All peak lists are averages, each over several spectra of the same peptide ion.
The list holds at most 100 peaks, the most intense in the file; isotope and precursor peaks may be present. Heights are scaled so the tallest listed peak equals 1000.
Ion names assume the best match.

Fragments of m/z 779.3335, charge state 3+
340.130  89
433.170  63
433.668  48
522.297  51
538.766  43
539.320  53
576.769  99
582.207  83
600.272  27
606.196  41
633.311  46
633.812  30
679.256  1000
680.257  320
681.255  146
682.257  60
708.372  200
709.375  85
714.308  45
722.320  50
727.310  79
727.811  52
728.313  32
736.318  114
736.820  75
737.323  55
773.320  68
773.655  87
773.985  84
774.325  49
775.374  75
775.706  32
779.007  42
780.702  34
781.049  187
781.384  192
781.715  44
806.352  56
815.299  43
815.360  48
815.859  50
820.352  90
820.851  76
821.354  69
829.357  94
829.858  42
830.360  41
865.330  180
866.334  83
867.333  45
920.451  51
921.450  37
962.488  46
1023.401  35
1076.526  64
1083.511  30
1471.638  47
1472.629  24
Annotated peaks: 582.207 = y4+ | 679.256 = y5+ | 340.130 = y5++ | 865.330 = y6+ | 433.170 = y6++ | 1023.401 = y8+ | 522.297 = b5+ | 708.372 = b6+ | 920.451 = b8+ | 1083.511 = b9+ | 1471.638 = b13+ | 736.318 = b13++ | 829.357 = b14++ | 727.310 = b13-H2O++ | 820.352 = b14-H2O++ | 773.320 = precursor-H2O+++ | 606.196 = int(PDYDD) | 433.668 = y6++ isotope | 680.257 = y5+ isotope | 681.255 = y5+ 2nd isotope | 682.257 = y5+ 3rd isotope | 709.375 = b6+ isotope | 727.811 = b13-H2O++ isotope | 728.313 = b13-H2O++ 2nd isotope | 736.820 = b13++ isotope | 737.323 = b13++ 2nd isotope | 773.655 = precursor-H2O+++ isotope | 773.985 = precursor-H2O+++ 2nd isotope | 774.325 = precursor-H2O+++ 3rd isotope | 820.851 = b14-H2O++ isotope | 821.354 = b14-H2O++ 2nd isotope | 829.858 = b14++ isotope | 830.360 = b14++ 2nd isotope | 866.334 = y6+ isotope | 867.333 = y6+ 2nd isotope | 921.450 = b8+ isotope | 1472.629 = b13+ isotope
Peptide call: TIHGLWPDYDDGTWPSC(+57.02)C(+57.02)R
Confidence: 0.90
Other possibilities: none found
Mods: carbamidomethylation on C17 and carbamidomethylation on C18; Formula: C102H142N28O32S2; Monoisotopic mass: 2334.9786 Da; Explained intensity: 75%

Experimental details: Organism(s): Zea mays. The data were collected using CID fragmentation.